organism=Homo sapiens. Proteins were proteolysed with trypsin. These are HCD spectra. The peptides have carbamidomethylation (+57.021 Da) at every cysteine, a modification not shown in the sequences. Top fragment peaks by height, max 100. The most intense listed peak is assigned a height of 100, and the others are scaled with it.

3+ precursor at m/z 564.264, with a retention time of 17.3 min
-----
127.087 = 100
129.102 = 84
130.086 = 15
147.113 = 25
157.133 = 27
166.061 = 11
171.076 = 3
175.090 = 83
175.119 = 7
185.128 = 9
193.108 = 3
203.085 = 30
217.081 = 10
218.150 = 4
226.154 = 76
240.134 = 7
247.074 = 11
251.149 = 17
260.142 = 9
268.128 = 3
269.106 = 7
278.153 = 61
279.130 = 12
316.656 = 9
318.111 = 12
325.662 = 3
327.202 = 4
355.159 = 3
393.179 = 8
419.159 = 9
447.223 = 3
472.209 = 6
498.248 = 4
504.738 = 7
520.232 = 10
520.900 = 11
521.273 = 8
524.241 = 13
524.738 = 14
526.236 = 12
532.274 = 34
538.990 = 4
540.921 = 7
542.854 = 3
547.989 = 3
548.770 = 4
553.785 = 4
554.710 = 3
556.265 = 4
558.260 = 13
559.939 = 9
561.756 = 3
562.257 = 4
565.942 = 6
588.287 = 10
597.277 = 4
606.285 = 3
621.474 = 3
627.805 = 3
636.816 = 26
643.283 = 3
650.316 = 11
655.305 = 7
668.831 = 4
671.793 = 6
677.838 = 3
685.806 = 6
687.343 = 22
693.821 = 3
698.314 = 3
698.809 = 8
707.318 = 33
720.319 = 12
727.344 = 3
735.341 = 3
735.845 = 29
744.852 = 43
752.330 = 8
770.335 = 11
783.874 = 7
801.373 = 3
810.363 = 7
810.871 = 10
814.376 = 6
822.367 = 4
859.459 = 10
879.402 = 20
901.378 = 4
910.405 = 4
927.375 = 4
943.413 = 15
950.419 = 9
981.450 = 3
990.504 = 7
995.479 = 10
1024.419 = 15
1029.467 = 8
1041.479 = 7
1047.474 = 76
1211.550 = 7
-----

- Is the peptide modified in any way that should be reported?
  None to report.

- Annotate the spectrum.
  147.113 = y1+ | 278.153 = y2+ | 393.179 = y3+ | 521.273 = y4+ | 650.316 = y5+ | 325.662 = y5++ | 822.367 = y7+ | 950.419 = y9+ | 1047.474 = y10+ | 524.241 = y10++ | 588.287 = y11++ | 636.816 = y12++ | 687.343 = y13++ | 744.852 = y14++ | 203.085 = b2+ | 318.111 = b3+ | 419.159 = b4+ | 707.318 = b14++ | 129.102 = y1-H2O+ | 130.086 = y1-NH3+ | 260.142 = y2-H2O+ | 316.656 = y5-H2O++ | 1029.467 = y10-H2O+ | 627.805 = y12-H2O++ | 735.845 = y14-H2O++ | 801.373 = y15-H2O++ | 698.314 = b14-H2O++ | 698.809 = b14-NH3++ | 175.090 = a2+ | 558.260 = prec-H2O+++ | 217.081 = internal-DT | 226.154 = internal-PK | 247.074 = internal-MD | 327.202 = internal-TPK | 524.738 = y10++ 13C

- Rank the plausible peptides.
  1) AMDTPKPAGGDEKDMK | firm

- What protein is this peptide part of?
  Proliferation marker protein Ki-67 (MKI67, P46013), residues 2265 to 2280.

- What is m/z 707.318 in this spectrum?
  m/z 707.318 is assigned as b14++, that is, the first 14 residues (AMDTPKPAGGDEKD), charge 2+.

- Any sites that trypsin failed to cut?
  Uncut after K13; total 1.